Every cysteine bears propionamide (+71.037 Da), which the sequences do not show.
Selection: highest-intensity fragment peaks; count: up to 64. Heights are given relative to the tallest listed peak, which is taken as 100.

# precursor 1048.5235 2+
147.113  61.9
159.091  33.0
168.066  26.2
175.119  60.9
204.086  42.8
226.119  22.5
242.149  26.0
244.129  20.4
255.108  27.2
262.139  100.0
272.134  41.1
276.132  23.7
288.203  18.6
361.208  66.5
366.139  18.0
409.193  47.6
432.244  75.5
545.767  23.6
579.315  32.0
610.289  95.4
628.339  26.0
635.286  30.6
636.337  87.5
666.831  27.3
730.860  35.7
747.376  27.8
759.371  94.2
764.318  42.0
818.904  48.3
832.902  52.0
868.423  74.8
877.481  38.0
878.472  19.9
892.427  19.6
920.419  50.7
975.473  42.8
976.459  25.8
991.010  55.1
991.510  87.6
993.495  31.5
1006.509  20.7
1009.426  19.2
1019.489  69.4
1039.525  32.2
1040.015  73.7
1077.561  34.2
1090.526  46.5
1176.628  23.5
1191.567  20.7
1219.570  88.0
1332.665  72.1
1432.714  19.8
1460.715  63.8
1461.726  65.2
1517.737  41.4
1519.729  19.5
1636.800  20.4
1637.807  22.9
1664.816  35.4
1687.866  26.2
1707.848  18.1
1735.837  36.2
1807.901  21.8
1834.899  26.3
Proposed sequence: DRHPEEGVVAELQGFAVDK
Confidence: 0.99
Modifications: none; Chemical formula: C91H142N26O31; Calculated mass: 2095.0334 Da; Precursor error: -0.5 ppm; Explained intensity: 83%; Bond coverage: 15 of 18; Organism: Homo sapiens; Precursor neutral mass: 2095.032 Da; Stretches of unproven order: P4-E5, E6-V8
Fragment assignments: 147.113: y1 | 242.149: internal-LQ | 244.129: y2-H2O | 255.108: b2-NH3 | 262.139: y2 | 272.134: b2 | 276.132: internal-GFA | 361.208: y3 | 409.193: b3 | 432.244: y4 | 545.767: b10++ | 579.315: y5 | 610.289: b11++ | 635.286: b5 | 636.337: y6 | 666.831: b12++ | 730.860: b13++ | 747.376: y7-NH3 | 759.371: b14++ | 832.902: b15++ | 868.423: b16++ | 877.481: y8 | 892.427: a8 | 920.419: b8 | 975.473: b18++ | 991.010: y18++ | 991.510: y18++ isotope | 1006.509: y9 | 1019.489: b9 | 1039.525: precursor-H2O++ | 1040.015: precursor-NH3++ | 1077.561: y10 | 1090.526: b10 | 1176.628: y11 | 1191.567: a11 | 1219.570: b11 | 1332.665: b12 | 1432.714: a13 | 1460.715: b13 | 1461.726: b13 isotope | 1517.737: b14 | 1636.800: a15 | 1637.807: a15 isotope | 1664.816: b15 | 1687.866: y16 | 1707.848: a16 | 1735.837: b16 | 1807.901: y17-NH3 | 1834.899: b17

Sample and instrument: The origin of the sample is Homo sapiens. The sample: material: cerebral thrombus; clinical group: acute ischemic stroke with large vessel occlusion; treatment: mechanical thrombectomy; extract: gel portion 130-40 kDa, in-gel tryptic digest. The peptides result from digestion with trypsin. MS/MS on Q Exactive, fragmentation by HCD.